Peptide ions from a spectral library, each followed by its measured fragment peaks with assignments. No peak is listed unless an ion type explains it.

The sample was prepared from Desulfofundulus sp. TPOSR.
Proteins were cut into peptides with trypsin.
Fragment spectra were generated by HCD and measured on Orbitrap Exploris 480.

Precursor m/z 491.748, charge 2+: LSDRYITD
869.404 [1.00] <y7>
748.402 [0.88] <b6>
235.094 [0.74] <y2>
720.408 [0.67] <a6>
635.317 [0.56] <b5>
782.372 [0.41] <y6>
134.046 [0.32] <y1>
136.076 [0.27] <immonium Y>
607.321 [0.20] <a5>
472.253 [0.18] <b4>
217.083 [0.17] <y2-H2O>
851.393 [0.15] <y7-H2O>
173.129 [0.15] <a2>
849.452 [0.15] <b7>
667.341 [0.11] <y5>
201.125 [0.11] <b2>
831.441 [0.07] <b7-H2O>
821.458 [0.07] <a7>
482.744 [0.06] <precursor-H2O(2+)>
318.162 [0.06] <b5(2+)>
649.334 [0.05] <y5-H2O>
522.230 [0.04] <internal-SDRY>
Estimated confidence: near certain